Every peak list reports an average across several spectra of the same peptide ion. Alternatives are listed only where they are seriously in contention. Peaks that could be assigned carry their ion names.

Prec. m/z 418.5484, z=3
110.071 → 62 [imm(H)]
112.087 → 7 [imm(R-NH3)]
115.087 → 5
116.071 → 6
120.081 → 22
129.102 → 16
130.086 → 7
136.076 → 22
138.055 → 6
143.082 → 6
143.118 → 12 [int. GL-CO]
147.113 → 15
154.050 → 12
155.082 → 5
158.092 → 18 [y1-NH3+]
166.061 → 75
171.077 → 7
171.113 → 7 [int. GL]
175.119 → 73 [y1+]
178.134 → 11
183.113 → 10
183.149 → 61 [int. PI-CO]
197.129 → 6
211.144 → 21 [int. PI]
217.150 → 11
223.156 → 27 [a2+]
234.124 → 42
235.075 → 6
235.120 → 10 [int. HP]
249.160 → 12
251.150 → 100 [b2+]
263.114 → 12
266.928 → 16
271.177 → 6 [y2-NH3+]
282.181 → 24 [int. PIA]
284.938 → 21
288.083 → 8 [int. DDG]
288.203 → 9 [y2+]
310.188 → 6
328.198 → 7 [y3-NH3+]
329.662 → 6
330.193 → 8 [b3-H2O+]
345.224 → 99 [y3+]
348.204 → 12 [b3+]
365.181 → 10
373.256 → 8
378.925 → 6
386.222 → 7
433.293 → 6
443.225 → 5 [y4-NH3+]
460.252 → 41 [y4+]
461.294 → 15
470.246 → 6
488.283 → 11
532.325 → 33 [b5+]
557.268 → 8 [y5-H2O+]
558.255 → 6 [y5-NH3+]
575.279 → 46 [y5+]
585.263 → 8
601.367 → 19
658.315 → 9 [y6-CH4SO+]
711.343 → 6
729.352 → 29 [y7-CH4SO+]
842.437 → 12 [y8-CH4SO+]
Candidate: IHPIAM(ox)DDGLR
Assignment confidence: almost certain
Theoretical neutral mass: 1252.6234 Da; Stretches of unproven order: I1-H2, I4-A5

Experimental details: The sample was taken from Escherichia coli. Precursor fragmentation: HCD.